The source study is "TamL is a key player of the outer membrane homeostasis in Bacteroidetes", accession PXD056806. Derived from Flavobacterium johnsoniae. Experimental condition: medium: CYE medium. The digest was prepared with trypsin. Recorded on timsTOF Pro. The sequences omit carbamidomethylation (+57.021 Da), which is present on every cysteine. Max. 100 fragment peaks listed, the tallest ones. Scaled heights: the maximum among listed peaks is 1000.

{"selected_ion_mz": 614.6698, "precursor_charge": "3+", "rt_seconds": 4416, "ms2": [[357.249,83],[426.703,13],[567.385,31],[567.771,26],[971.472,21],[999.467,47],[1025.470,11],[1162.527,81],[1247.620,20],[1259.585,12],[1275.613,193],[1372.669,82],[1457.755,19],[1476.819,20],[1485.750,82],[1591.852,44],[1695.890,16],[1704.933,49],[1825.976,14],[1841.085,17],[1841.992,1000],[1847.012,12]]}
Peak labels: 357.249 y3 | 426.703 b7²⁺ | 567.385 y5 | 971.472 a8 | 999.467 b8 | 1162.527 b9 | 1247.620 a10 | 1275.613 b10 | 1372.669 b11 | 1457.755 a12 | 1476.819 y12 | 1485.750 b12 | 1591.852 y13 | 1695.890 b14 | 1704.933 y14 | 1841.992 precursor
Ranking: {"HLDDRNTFYLPIPLK": "99%"}
Modifications: none
Mass error: +2.2 ppm
Explained intensity: 95%
Observed mass: 1840.988 Da
Order taken from the database: D4-T7, P13-L14